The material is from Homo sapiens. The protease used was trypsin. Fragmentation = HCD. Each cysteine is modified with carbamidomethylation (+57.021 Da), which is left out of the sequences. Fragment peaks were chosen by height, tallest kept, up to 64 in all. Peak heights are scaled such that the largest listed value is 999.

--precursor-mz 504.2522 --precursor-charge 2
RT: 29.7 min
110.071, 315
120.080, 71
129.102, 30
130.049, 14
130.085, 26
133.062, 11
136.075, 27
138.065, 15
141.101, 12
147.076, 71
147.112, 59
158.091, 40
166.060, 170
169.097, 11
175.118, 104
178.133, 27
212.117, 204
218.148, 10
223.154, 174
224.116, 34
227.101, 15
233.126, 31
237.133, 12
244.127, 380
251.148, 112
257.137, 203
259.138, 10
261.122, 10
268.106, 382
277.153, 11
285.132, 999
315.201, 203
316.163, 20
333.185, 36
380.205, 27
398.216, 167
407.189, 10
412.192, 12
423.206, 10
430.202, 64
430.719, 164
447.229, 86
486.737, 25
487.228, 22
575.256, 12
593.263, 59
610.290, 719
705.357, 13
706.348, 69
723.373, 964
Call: FHIYNGTR
Posterior probability: 0.99
Alternatives: none in contention
Modifications: none; Chemical formula: C46H66N14O12; Monoisotopic mass: 1006.4985 Da; Error: -8.5 ppm; Bonds covered: 6 of 7; Neutral mass: 1006.490 Da; Residues whose order the peaks leave open: G6-T7
Interpreted peaks:
b2 285.132
y6 723.373
y5 610.290
imm. H 110.071
a2 257.137
int(HI-CO) 223.154
b3 398.216
y7^2+ 430.719
int(HI) 251.148
y1 175.118
y4 447.229
imm. F 120.080
y6-NH3 706.348
y4-NH3 430.202
y5-NH3 593.263
y1-NH3 158.091
y3 333.185
y4^2+ 224.116
b3-H2O 380.205
imm. Y 136.075
y3-NH3 316.163
y6-H2O 705.357
int(IY) 277.153
y2-NH3 259.138